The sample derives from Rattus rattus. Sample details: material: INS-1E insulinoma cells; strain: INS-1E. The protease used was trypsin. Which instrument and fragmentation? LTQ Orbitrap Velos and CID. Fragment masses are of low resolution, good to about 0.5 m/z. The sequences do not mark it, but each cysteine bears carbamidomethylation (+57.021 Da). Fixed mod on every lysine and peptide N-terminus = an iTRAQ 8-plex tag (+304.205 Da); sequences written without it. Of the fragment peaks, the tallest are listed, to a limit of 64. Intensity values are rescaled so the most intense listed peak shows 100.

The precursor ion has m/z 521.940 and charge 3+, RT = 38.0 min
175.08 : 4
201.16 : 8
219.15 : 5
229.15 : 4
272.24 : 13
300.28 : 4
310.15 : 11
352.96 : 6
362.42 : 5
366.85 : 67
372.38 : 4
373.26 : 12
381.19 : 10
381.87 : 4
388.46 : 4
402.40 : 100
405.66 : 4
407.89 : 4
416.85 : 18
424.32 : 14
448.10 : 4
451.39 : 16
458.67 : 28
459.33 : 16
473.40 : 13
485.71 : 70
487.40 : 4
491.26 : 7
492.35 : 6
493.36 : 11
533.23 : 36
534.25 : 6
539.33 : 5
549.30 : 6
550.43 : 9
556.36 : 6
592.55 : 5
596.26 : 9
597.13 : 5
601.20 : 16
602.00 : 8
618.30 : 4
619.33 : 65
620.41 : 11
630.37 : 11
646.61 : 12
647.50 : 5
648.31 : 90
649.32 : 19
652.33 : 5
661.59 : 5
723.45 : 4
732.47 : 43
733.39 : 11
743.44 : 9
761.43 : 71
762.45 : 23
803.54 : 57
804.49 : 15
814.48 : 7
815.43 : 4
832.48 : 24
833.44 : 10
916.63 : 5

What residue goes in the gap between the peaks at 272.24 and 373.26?
The gap is 101.02, which matches threonine (T), residue mass 101.05.

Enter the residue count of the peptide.
Number of residues: 11.

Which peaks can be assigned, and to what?
y1 = 175.08, y2 = 272.24, b1 = 362.42, b4++ = 366.85, y3 = 373.26, y6++ = 381.19, b5++ = 402.40, y7++ = 416.85, y8++ or b2-H2O = 473.40, b2 = 491.26, y4 = 533.23, y4 isotope = 534.25, b8++ = 596.26, b3 = 619.33, b3 isotope = 620.41, y5 = 648.31, y5 isotope = 649.32, b4 = 732.47, b4 isotope = 733.39, y6-H2O = 743.44, y6 = 761.43, y6 isotope = 762.45, b5 = 803.54, b5 isotope = 804.49, y7-H2O = 814.48, y7 = 832.48, y7 isotope = 833.44, b6 = 916.63

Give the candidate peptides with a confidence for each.
  GEQIALDCTPR (99%)

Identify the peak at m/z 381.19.
You are looking at y6++ at m/z 381.19, which corresponds to the last 6 residues (LDCTPR), charge 2+.

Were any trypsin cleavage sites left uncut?
No site was missed.

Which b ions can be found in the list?
b1, b2, b3, b4, b5, b6 and b8.